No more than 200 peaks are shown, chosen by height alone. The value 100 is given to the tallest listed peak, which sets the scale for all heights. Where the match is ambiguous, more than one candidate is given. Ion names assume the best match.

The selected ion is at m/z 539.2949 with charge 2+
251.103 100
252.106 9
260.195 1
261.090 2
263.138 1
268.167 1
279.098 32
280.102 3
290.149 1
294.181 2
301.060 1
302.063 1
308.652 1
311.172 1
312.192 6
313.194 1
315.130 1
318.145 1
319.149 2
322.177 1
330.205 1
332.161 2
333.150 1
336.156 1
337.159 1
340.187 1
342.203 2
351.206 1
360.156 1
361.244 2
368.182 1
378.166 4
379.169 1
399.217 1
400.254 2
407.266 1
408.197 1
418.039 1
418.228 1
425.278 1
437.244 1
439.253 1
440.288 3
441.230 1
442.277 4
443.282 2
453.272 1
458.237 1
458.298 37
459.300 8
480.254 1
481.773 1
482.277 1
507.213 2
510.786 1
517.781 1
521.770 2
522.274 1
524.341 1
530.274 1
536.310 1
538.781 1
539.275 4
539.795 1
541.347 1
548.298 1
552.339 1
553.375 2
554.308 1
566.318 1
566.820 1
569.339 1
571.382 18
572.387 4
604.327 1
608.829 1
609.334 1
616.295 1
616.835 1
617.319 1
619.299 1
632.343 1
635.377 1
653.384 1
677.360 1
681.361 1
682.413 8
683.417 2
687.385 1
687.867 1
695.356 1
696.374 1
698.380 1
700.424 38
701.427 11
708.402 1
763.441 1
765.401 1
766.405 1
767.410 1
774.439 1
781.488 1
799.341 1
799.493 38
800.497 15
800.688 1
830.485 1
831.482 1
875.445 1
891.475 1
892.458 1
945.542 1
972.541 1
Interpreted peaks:
y3 361.244
y4 458.298
y5 571.382
y6 700.424
y7 799.493
y7++ 400.254
b2 279.098
b3 378.166
b4 507.213
y4-H2O 440.288
y5-H2O 553.375
y6-H2O 682.413
y6-NH3++ 342.203
y7-H2O 781.488
b2-H2O 261.090
b3-H2O 360.156
a2 251.103
internal-YV 263.138
internal-PLT-H2O 294.181
internal-PLT 312.192
internal-ELP-H2O 322.177
internal-ELP 340.187
internal-LPLT 425.278
internal-VELP 439.253
internal-ELPL 453.272
a2 isotope 252.106
b2 isotope 280.102
internal-PLT isotope 313.194
b3 isotope 379.169
y4 isotope 459.300
y5 isotope 572.387
y6-H2O isotope 683.417
y6 isotope 701.427
y7 isotope 800.497
Rank 1: DYVELPLTK (99%)
Mods: none; Monoisotopic mass: 1076.5754 Da; Protein's organism: Myxococcus xanthus; Order not fixed by the main ion series: D1-Y2, L7-K9

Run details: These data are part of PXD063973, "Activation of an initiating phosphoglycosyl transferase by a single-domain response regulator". Source organism: Myxococcus xanthus DK 1622. Sample conditions: strain: DK1622 background; material: cells. Proteins were proteolysed with trypsin. The mass spectrometer used was Orbitrap Exploris 480, with HCD as the fragmentation method.